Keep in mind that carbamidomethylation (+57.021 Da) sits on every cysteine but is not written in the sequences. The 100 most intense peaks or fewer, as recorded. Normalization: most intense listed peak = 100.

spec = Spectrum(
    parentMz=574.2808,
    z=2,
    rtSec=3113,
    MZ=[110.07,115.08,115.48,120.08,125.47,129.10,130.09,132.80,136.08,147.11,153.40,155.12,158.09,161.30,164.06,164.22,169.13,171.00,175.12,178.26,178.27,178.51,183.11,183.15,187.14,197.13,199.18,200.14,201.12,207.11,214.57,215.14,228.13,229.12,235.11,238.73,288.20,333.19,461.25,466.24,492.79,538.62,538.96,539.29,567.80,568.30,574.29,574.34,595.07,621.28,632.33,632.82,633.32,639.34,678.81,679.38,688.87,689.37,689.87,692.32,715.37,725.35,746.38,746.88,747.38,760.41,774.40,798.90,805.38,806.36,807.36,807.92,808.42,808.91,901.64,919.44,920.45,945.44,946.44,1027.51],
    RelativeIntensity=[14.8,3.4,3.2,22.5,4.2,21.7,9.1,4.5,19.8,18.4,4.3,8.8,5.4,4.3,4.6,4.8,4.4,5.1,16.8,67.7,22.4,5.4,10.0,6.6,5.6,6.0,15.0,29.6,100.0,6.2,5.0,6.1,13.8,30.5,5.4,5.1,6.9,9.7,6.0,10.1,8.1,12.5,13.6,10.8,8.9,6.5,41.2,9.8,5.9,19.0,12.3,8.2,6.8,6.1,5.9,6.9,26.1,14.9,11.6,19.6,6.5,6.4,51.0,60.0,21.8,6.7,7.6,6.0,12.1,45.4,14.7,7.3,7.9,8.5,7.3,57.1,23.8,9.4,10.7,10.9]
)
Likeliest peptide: DILNACQWK
Chance of being right: 0.99
Molecular formula: C50H78N14O15S; Precursor mass error: -1.9 ppm; Matched intensity: 32%; Source protein: Leucine-rich PPR motif-containing protein, mitochondrial (LRPPRC, A0A096N260); Position in protein: 1105-1113
Labelled peaks:
mz,ion
129.10,y1-H2O
130.09,y1-NH3
147.11,y1
201.12,a2
229.12,b2
333.19,y2
461.25,y3
621.28,y4
692.32,y5
806.36,y6
807.36,y6 iso1
919.44,y7
920.45,y7 iso1

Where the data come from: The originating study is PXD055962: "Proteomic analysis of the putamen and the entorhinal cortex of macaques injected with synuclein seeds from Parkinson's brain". Experimental condition: organism: Papio (baboon). The enzyme used for digestion was trypsin. The peptide ions were fragmented by HCD; the mass spectrometer was Orbitrap Fusion Lumos.